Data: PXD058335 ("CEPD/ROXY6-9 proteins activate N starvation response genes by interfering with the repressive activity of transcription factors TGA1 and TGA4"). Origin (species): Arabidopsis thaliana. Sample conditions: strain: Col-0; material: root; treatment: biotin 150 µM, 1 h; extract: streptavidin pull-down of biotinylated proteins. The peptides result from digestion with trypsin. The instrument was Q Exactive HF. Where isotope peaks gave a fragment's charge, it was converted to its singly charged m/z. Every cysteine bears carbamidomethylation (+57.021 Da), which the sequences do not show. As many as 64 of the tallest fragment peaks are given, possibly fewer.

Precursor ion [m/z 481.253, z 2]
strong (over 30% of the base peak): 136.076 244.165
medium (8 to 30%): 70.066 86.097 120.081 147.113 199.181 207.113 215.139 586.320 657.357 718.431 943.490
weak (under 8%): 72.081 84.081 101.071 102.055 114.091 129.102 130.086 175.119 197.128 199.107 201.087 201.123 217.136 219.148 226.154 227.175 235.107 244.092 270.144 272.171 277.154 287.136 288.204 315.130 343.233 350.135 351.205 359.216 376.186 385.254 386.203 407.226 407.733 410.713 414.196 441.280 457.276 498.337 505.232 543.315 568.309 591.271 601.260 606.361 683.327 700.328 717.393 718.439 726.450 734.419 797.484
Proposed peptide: (fo)-IYAENVPK (high, 90%)
Elemental formula: C44H68N10O14; Matched intensity: 72%; Cleavages seen: 7 of 7
Ion assignments: {"147.113": "y1", "244.165": "y2", "343.233": "y3", "457.276": "y4", "586.320": "y5", "657.357": "y6", "410.713": "y7++", "376.186": "b3", "505.232": "b4", "129.102": "y1-H2O", "130.086": "y1-NH3", "226.154": "y2-H2O", "568.309": "y5-H2O", "287.136": "b2-H2O", "601.260": "b5-H2O", "700.328": "b6-H2O", "114.091": "a1", "277.154": "a2", "197.128": "int. VP", "201.087": "int. AE", "207.113": "int. YA-CO", "235.107": "int. YA", "244.092": "int. EN", "315.130": "int. AEN", "414.196": "int. AENV", "70.066": "immonium P", "72.081": "immonium V", "84.081": "immonium K-NH3", "86.097": "immonium L/I", "102.055": "immonium E", "136.076": "immonium Y"}